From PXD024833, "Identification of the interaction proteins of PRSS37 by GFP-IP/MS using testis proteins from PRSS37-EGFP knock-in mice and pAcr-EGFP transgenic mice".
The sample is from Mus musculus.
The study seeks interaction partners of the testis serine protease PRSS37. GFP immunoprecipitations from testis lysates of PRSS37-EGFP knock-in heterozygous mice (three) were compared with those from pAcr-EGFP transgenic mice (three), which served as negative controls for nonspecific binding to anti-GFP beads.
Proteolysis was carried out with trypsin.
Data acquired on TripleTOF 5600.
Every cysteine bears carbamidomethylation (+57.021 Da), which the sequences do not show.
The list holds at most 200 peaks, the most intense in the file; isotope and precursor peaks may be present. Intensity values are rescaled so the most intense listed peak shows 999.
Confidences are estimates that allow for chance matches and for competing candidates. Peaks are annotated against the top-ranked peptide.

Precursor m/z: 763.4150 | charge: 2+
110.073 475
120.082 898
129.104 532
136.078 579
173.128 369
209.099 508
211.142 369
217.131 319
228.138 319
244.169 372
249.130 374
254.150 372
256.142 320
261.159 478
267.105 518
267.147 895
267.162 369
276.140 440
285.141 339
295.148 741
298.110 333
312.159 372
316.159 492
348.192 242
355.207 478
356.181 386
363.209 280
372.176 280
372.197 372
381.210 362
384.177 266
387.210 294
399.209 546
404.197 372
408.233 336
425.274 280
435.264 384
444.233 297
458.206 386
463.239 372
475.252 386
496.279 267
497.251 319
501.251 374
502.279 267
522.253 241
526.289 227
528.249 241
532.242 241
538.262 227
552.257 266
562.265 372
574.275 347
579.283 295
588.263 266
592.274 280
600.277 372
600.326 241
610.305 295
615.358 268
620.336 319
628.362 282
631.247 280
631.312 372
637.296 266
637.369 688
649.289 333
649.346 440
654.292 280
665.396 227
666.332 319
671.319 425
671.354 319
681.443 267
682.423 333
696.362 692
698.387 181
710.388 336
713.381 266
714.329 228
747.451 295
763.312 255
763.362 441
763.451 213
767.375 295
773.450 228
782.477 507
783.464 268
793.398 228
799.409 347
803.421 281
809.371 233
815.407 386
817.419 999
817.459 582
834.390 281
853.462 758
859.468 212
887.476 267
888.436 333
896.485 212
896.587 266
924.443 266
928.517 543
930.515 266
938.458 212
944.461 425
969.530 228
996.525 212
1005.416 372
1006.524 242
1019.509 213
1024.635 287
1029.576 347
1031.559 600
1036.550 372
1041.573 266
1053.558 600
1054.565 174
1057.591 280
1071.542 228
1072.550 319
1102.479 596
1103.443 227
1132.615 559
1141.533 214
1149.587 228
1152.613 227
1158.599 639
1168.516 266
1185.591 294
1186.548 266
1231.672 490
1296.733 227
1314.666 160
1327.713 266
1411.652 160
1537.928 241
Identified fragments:
y3 +HAK: 355.207
y4 +F: 502.279
y5 +F: 649.346
y7 +PA: 817.419
y8 +L: 930.515
y9 +T: 1031.559
y10 +T: 1132.615
y11 +V: 1231.672
b2 +FF: 295.148
b8-H2O: 859.468
b9-H2O: 1006.524
a2: 267.147
Imm-H: 110.073
Imm-F: 120.082
Leading candidate: FFVTTLPAFFHAK
Reliability: 0.99
Mods: none
Share of listed intensity explained: 16%
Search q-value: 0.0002
Source protein: Thioredoxin-related transmembrane protein 4 (Tmx4, Q8C0L0)
Position in protein: 99-111
Observed mass: 1524.815 Da